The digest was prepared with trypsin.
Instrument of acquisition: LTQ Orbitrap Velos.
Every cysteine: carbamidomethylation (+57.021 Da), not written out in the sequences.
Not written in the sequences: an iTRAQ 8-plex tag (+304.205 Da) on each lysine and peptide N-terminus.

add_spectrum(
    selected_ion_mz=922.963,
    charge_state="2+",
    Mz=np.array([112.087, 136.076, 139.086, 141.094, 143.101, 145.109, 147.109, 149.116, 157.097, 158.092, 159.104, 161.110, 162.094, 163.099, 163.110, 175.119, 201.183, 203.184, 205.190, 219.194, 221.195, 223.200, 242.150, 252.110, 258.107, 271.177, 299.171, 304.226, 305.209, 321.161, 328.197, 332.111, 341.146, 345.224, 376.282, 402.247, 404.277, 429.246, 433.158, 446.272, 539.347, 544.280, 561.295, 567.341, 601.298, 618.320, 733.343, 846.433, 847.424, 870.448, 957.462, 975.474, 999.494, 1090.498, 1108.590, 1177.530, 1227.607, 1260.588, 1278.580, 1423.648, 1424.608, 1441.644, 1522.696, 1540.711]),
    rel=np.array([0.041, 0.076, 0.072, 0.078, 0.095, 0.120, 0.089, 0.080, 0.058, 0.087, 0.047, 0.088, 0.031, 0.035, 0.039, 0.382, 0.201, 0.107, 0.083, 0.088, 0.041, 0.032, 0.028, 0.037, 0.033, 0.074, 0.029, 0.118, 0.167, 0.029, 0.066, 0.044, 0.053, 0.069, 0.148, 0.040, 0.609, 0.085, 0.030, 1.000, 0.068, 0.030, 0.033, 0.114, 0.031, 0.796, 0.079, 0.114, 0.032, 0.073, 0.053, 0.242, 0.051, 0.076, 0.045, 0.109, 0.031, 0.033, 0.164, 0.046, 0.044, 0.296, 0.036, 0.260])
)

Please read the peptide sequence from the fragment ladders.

Taking the precursor at m/z 922.963 with its charge of 2+, we get a neutral mass of 1843.911 Da.

y ions: C-terminus first, starting mass water plus a proton (19.018):
y1 175.119: +156.101 = R
y3 345.224: +170.105 = a gap (could be A + V, or G + L/I, in either order)
y4 446.272: +101.048 = T
y5 561.295: +115.023 = D
y6 618.320: +57.025 = G
y7 733.343: +115.023 = D
y8 846.433: +113.090 = L/I
y9 975.474: +129.041 = E
y10 1090.498: +115.024 = D
y11 1177.530: +87.032 = S
y12 1278.580: +101.050 = T
y13 1441.644: +163.064 = Y
From the final y ion to the full peptide (MH+): 403.27 = V with the terminal +304.21

b ions read from the N-terminal end; the starting point is a proton (1.007):
b1 404.277: +403.270 = V with the terminal +304.21
b2 567.341: +163.064 = Y
b(n) 870.448: +303.107 = residues not identified by this step
b(n) 999.494: +129.046 = E
b(n) 1227.607: +228.113 = a gap (could be D + L/I, or E + V, or M + P, in either order)

These steps get as far as VYTSDELDGDT{170.105}R, leaving the gaps open. L = Leu or Ile.

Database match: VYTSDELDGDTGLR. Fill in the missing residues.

170.105: GL, 170.106 by calculation
The whole peptide comes to 1843.911 Da, against 1843.911 measured.

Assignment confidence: 99%
Fragment matches:
112.087,immonium R-NH3
136.076,immonium Y
158.092,y1-NH3
175.119,y1
271.177,y2-NH3
328.197,y3-NH3
332.111,internal-SDE
345.224,y3
376.282,a1
404.277,b1
429.246,y4-NH3
433.158,internal-TSDE
446.272,y4
539.347,a2
561.295,y5
567.341,b2
601.298,y6-NH3
618.320,y6
733.343,y7
846.433,y8
870.448,b5
957.462,y9-H2O
975.474,y9
999.494,b6
1090.498,y10
1177.530,y11
1227.607,b8
1278.580,y12
1423.648,y13-H2O
1424.608,y13-NH3
1441.644,y13